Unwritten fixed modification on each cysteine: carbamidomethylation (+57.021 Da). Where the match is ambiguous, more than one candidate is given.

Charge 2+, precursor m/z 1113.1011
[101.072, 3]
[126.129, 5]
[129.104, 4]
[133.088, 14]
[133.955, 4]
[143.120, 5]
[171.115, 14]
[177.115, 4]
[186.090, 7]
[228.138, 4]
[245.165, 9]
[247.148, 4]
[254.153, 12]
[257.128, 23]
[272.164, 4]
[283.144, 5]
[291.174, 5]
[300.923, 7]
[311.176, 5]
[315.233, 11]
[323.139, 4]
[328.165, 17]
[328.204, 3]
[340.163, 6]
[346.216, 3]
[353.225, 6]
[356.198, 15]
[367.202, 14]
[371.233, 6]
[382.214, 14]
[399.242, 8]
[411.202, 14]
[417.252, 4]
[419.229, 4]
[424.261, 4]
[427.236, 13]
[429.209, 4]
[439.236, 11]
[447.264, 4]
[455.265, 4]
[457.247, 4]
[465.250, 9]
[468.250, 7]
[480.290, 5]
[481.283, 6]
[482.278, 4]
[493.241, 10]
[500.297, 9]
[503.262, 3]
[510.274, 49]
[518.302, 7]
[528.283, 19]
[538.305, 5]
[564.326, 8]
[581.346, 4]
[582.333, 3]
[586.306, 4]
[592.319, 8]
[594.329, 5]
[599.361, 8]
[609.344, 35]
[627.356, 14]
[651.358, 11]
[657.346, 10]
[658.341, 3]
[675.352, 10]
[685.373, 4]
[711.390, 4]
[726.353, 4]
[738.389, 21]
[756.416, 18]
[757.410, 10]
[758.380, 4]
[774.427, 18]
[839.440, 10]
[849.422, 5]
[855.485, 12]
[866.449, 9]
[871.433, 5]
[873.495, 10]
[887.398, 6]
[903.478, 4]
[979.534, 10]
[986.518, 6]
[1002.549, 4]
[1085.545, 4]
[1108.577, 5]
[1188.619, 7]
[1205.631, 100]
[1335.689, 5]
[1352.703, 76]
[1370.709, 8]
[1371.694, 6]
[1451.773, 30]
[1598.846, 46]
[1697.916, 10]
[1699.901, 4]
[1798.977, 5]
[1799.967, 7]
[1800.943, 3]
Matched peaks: 101.072 immonium Q, 129.104 y1-H2O, 143.120 a2, 171.115 b2, 186.090 int(GQ), 228.138 b3, 247.148 int(VF), 254.153 int(ATV-H2O), 257.128 int(AGQ), 272.164 int(ATV), 328.165 int(AGQA), 328.204 a4, 346.216 int(VFV), 356.198 b4, 367.202 y3, 399.242 a5, 427.236 b5, 447.264 int(TVFV), 468.250 int(PELQ), 480.290 y4, 510.274 b6-H2O, 528.283 b6, 594.329 y5, 599.361 a7, 609.344 b7-H2O, 627.356 b7, 651.358 y6, 738.389 y7, 756.416 b8-H2O, 774.427 b8, 849.422 y8-NH3, 855.485 b9-H2O, 866.449 y8, 873.495 b9, 979.534 y9, 1002.549 b10-H2O, 1108.577 y10, 1205.631 y11, 1352.703 y12, 1451.773 y13, 1598.846 y14, 1697.916 y15, 1798.977 y16, 1799.967 y16 isotope
Candidate peptides:
#1 VAGQATVFVFPELQSGNIGYK, probability 0.99
Mods: none
Formula: C103H157N25O30
Theoretical neutral mass: 2224.1528 Da
Precursor mass error: +15.6 ppm
Matched intensity: 67%
Bonds covered: 17 of 20
Protein: Phosphate acetyltransferase (pta, A0A2R8A322)
Location: 258-278
Taxon: Carnobacterium divergens
Observed mass: 2224.188 Da
Order not shown by the fragments: V1-A2, G19-K21

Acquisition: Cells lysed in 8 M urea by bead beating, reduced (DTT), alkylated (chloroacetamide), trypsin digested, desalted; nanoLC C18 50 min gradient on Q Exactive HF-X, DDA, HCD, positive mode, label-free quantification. Experimental condition: material: bacterial cells; medium: meat simulation medium; time: exponential growth phase. Enzymatic digestion was performed using trypsin. Instrument = Q Exactive HF-X; fragmentation = HCD.